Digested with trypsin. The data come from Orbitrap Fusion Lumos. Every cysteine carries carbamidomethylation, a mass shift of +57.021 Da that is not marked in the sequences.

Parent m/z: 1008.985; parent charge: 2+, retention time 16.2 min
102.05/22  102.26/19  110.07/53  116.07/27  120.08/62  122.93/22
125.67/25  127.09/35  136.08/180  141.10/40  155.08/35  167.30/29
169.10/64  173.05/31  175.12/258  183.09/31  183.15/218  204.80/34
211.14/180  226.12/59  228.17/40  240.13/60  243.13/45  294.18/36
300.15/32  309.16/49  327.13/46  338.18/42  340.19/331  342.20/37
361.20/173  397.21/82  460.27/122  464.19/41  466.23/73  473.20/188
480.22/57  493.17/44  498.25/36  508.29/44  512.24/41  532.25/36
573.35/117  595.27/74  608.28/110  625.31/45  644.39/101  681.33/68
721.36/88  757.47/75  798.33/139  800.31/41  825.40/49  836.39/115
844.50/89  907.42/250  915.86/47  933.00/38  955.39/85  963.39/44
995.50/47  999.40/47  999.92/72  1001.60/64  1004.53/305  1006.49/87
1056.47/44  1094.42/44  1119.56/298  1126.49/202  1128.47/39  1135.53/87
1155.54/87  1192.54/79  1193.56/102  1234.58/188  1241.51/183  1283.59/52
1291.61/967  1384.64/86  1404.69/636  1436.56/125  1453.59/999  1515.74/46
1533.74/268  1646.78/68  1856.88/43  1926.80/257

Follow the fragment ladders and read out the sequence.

Converting the precursor at m/z 1008.985 (2+) to neutral mass gives 2015.955 Da.

y series, read from the C-terminus, starting from water plus a proton (19.018):
y1 175.12: +156.10 = R
y2 361.20: +186.08 = W
y3 460.27: +99.07 = V
y4 573.35: +113.08 = L/I
y5 644.39: +71.04 = A
y6 757.47: +113.08 = L/I
y7 844.50: +87.03 = S
y8 1004.53: +160.03 = C(+57.02)
y9 1119.56: +115.03 = D
y10 1234.58: +115.02 = D
y11 1291.61: +57.03 = G
y12 1404.69: +113.08 = L/I
y13 1533.74: +129.05 = E
Difference between MH+ and the last y ion: 483.22 = an unread stretch

Reading, N- to C-terminus: (483.22 Da)ELGDDCSLALVWR (unresolved stretches are given as masses). L stands for leucine or isoleucine, which have the same mass.

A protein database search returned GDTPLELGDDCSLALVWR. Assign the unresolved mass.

The gap of 483.22 is GDTPL, calculated 483.233.
Its calculated mass is 2015.962 Da, and the precursor gives 2015.955.

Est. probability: 0.99
Peak annotations: y1 = 175.12; y2 = 361.20; y3 = 460.27; y4 = 573.35; y5 = 644.39; y6 = 757.47; y7 = 844.50; y8 = 1004.53; y9 = 1119.56; y10 = 1234.58; y11 = 1291.61; y12 = 1404.69; y13 = 1533.74; b2 = 173.05; y13-H2O = 1515.74; b5-H2O = 466.23; b6-H2O = 595.27; int ELG = 300.15; int PLE = 340.19; int PLELGD = 625.31; Imm-E = 102.05